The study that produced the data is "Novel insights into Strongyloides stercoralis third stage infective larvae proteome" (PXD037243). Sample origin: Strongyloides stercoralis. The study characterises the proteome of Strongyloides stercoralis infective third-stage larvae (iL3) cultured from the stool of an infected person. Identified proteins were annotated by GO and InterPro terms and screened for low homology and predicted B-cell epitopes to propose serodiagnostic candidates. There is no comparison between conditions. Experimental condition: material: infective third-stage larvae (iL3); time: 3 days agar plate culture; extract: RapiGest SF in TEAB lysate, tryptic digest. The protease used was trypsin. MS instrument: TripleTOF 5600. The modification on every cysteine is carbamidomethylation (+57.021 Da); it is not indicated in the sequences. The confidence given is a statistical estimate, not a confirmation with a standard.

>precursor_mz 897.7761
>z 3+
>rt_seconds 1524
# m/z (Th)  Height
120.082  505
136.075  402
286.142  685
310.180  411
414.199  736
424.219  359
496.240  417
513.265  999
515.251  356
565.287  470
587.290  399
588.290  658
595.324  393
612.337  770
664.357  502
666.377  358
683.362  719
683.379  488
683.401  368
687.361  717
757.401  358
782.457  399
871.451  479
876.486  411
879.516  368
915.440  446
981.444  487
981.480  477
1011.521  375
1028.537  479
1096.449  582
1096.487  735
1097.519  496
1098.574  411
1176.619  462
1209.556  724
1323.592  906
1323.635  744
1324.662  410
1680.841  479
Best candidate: DAVQVVAVNDPFINIDYMVYMFK - almost certain, 99%
Modified residues: none
Calculated monoisotopic mass: 2690.3124 Da
Error: -2.2 ppm
Intensity explained: 48%
Cleavages seen: 12 of 22
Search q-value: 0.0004
Order not shown by the fragments: D1-V3, V8-D10, P11-I13, Y17-M18, Y20-K23
Fragment annotation:
ion	m/z
y4	588.290
y5	687.361
y7	981.444
y8	1096.487
y9	1209.556
y10	1323.592
y13	1680.841
b3	286.142
b4	414.199
b5	513.265
b6	612.337
b7	683.379
b10	1011.521
b5-NH3	496.240
Imm-F	120.082
Imm-Y	136.075